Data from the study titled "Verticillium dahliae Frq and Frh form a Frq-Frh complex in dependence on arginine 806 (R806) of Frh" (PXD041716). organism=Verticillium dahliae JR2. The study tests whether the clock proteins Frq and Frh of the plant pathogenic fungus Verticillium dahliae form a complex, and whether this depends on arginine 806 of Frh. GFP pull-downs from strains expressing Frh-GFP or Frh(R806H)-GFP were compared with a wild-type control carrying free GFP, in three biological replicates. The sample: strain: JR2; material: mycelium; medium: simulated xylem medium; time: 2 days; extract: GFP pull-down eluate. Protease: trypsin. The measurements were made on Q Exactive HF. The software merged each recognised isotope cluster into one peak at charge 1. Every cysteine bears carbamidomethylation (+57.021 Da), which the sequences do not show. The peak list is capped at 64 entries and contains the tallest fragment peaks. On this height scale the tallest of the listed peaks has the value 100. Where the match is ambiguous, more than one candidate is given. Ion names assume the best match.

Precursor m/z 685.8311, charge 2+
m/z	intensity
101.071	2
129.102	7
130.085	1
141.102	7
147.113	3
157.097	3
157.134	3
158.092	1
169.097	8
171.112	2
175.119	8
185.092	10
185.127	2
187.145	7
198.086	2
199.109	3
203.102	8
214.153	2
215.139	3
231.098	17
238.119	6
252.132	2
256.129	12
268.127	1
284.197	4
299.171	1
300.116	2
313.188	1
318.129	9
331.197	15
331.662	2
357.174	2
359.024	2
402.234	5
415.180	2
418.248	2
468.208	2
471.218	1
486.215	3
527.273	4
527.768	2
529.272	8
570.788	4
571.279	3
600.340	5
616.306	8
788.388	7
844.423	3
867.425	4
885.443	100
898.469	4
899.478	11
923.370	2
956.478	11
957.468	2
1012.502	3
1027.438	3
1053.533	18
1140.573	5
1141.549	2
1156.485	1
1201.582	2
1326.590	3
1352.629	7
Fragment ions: y1 at 175.119, y5 at 529.272, y6 at 616.306, y8 at 788.388, y9 at 885.443, y10 at 956.478, y11 at 1053.533, y11++ at 527.273, y12 at 1140.573, y12++ at 570.788, b2 at 231.098, b3 at 318.129, b4 at 415.180, b5 at 486.215, y1-NH3 at 158.092, y9-H2O at 867.425, b3-H2O at 300.116, b5-H2O at 468.208, a2 at 203.102, PA-CO internal at 141.102, SP-CO internal at 157.097, PA internal at 169.097, PT-CO internal at 171.112, SP internal at 185.092, PT internal at 199.109, SPA-H2O internal at 238.119, SPA internal at 256.129
First choice: TESPAPTASPAGER, probability 0.99
Chemical formula: C56H91N17O23
Cleavages seen: 8 of 13
Measured neutral mass: 1369.648 Da